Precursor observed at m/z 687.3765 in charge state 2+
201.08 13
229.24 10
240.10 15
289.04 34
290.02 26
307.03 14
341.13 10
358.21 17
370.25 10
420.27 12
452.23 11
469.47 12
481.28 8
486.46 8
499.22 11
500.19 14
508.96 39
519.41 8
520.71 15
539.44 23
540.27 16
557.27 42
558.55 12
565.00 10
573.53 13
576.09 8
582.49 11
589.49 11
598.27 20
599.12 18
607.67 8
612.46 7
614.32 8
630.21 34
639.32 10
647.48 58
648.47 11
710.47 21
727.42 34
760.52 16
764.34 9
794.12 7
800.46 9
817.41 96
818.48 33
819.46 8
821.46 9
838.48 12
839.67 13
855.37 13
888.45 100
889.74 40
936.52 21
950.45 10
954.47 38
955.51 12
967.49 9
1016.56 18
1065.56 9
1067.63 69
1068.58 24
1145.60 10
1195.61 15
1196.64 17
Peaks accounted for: 307.03 y2 | 420.27 y3 | 519.41 y4 | 647.48 y5 | 760.52 y6 | 817.41 y7 | 888.45 y8 | 1016.56 y9 | 508.96 y9++ | 1145.60 y10 | 573.53 y10++ | 229.24 b2 | 358.21 b3 | 557.27 b5 | 614.32 b6 | 727.42 b7 | 855.37 b8 | 954.47 b9 | 1067.63 b10 | 1195.61 b11 | 289.04 y2-H2O | 800.46 y7-NH3 | 838.48 b8-NH3 | 936.52 b9-H2O | 201.08 a2 | 630.21 y11++ or y5-NH3 | 648.47 y5 M+1 | 818.48 y7 M+1 | 955.51 b9 M+1 | 1068.58 b10 M+1
Rank 1: DLEKAGIKVIQC[Carbamidomethyl] [0.99]
Theoretical neutral mass: 1372.7384 Da
Precursor error: +0.0 ppm
Explained intensity: 65%
From protein: Probable 5-methyltetrahydropteroyltriglutamate--homocysteine methyltransferase (met26, Q9UT19)
Protein's organism: Schizosaccharomyces pombe

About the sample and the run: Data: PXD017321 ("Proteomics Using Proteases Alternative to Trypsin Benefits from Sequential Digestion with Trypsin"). Sample: Schizosaccharomyces pombe OY26. Conditions of this sample: strain: oy26; material: whole cell lysate; extract: in-gel digest with AspN. Peptides were generated by digestion with Asp-N. Run on LTQ Orbitrap Elite, fragmented with CID. MS2 resolution: low (0.5 m/z tolerance).